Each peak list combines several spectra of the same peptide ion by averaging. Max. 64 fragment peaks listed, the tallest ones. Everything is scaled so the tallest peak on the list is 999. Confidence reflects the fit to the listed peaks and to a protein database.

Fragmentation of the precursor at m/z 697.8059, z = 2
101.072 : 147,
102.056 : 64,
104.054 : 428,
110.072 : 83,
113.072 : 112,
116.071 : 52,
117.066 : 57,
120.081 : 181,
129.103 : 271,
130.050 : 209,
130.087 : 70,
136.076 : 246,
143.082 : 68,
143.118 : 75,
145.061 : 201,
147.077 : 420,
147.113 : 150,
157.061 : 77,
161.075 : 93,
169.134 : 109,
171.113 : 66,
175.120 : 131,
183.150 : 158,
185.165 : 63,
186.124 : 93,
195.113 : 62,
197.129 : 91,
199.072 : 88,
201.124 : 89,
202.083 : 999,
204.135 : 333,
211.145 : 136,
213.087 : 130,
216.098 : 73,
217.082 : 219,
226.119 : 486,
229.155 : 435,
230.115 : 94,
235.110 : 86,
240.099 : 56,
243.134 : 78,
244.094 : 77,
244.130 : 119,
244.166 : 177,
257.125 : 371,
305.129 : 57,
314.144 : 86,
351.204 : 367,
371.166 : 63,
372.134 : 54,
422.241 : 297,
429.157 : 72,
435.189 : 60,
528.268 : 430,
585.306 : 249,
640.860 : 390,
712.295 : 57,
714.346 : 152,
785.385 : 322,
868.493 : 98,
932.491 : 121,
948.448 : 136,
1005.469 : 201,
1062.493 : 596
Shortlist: {"SGGMGGYAEYAFGK": 0.99}
Mods: none; Calculated mass: 1393.5973 Da; Explained intensity: 49%; Bond coverage: 12 of 13; Protein match: Putrescine transporter PotE (potE, P0AAF1); Organism: Escherichia coli; Order not fixed by the main ion series: S1-G2
Interpreted peaks: 147.113 y1 | 204.135 y2 | 351.204 y3 | 422.241 y4 | 585.306 y5 | 714.346 y6 | 785.385 y7 | 948.448 y8 | 1005.469 y9 | 1062.493 y10 | 145.061 b2 | 202.083 b3 | 129.103 y1-H2O | 130.087 y1-NH3 | 186.124 y2-H2O | 372.134 b5-H2O | 429.157 b6-H2O | 117.066 a2 | 235.110 int(YA) | 435.189 int(AEYA) | 102.056 Imm-E | 104.054 Imm-M | 120.081 Imm-F | 136.076 Imm-Y

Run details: Source organism: Escherichia coli. Fragmented by HCD.